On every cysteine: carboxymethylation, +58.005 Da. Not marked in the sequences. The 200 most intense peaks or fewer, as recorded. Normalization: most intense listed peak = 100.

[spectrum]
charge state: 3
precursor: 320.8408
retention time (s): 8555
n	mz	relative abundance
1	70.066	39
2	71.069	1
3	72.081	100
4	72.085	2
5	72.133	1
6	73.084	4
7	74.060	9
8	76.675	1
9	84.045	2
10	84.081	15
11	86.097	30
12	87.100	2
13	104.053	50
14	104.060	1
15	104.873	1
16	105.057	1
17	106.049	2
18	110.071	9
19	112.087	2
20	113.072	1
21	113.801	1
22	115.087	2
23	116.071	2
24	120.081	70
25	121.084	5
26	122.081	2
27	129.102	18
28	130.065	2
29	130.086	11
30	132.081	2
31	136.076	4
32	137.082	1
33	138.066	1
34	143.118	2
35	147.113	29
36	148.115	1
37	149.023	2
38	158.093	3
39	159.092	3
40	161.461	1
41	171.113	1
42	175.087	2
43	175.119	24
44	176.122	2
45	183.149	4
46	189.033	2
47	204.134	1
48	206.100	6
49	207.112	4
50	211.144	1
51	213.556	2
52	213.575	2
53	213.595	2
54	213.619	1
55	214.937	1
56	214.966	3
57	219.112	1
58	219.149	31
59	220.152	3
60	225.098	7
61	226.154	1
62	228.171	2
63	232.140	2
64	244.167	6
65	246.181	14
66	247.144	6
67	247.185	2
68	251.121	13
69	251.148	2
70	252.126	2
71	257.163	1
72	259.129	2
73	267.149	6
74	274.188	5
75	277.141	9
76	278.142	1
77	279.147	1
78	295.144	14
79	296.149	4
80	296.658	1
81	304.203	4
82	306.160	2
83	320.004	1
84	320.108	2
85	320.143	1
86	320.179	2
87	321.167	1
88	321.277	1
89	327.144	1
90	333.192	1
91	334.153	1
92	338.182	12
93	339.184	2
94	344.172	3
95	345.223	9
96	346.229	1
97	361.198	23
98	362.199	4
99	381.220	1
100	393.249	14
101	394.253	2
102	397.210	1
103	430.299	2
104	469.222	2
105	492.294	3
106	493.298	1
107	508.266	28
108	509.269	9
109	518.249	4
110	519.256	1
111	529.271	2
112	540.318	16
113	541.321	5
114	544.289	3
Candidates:
1. SHLMFAVR: high, 98%
Precursor mass error: -0.6 ppm; Cleavages seen: 6 of 7; Neutral mass: 959.501 Da
Ion assignments: 72.081: imm. V, 73.084: imm. V 13C, 86.097: imm. L/I, 87.100: imm. L/I 13C, 104.053: imm. M, 105.057: imm. M 13C, 110.071: imm. H, 112.087: imm. R-NH3, 120.081: imm. F, 121.084: imm. F 13C, 143.118: int. AV-CO, 158.093: y(1)-NH3, 171.113: int. AV, 175.119: y(1), 176.122: y(1) 13C, 219.112: int. FA, 225.098: b(2), 251.148: int. HL, 257.163: y(2)-NH3, 274.188: y(2), 338.182: b(3), 339.184: b(3) 13C, 344.172: b(6)²⁺, 345.223: y(3), 346.229: y(3) 13C, 469.222: b(4), 492.294: y(4), 493.298: y(4) 13C

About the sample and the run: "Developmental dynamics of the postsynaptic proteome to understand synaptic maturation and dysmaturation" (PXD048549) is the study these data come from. Organisms in this study: Callithrix jacchus and Mus musculus. Recorded for this sample: health: normal; time: adult; extract: postsynaptic density fraction. Proteolysis: trypsin. Spectra were recorded on Q Exactive HF-X using HCD fragmentation.